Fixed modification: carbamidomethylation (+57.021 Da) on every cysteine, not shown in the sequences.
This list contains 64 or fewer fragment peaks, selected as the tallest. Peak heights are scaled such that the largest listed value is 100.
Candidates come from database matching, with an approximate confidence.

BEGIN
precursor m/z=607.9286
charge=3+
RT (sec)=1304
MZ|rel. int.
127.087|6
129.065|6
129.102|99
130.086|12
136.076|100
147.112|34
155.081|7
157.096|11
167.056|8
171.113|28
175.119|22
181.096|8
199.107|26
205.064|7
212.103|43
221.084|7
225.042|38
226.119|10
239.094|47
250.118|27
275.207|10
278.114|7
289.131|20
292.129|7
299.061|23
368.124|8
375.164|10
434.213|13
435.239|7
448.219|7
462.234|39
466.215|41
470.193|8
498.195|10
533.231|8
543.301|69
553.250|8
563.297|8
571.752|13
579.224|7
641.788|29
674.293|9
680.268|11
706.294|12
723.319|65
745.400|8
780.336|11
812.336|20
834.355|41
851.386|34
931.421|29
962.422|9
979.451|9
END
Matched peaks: [(147.112, "y1"), (275.207, "y2"), (435.239, "y3"), (563.297, "y4"), (723.319, "y5"), (851.386, "y6"), (979.451, "y7"), (571.752, "y8^2+"), (812.336, "y12^2+"), (199.107, "b2"), (533.231, "b5"), (680.268, "b6"), (129.102, "y1-18"), (130.086, "y1-17"), (706.294, "y5-17"), (834.355, "y6-17"), (962.422, "y7-17"), (780.336, "y12-64^2+"), (181.096, "b2-18"), (171.113, "a2"), (368.124, "internal YGM[+15.9949]"), (375.164, "internal PNY"), (579.224, "internal PNYGM[+15.9949]"), (136.076, "imm. Y")]
Candidate sequences:
- TPNYGM[+15.9949]YQQCQCKK (firm)
PTMs: oxidation on M6
Chemical formula: C75H116N22O25S3
Share of listed intensity explained: 51%
Backbone bonds with an ion: 10 of 13
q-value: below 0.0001
From protein: Cellulase (DPMN_050895, A0A9D4HNF6)
Position in protein: 185-198
Organism: Dreissena polymorpha
Stretches of unproven order: T1-P2, N3-G5

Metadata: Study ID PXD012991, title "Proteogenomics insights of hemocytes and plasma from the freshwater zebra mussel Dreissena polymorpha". The specimen is from Dreissena polymorpha. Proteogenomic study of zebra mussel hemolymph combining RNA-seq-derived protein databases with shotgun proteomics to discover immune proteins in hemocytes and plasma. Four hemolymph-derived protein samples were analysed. The digest was prepared with trypsin. Instrument: Q Exactive.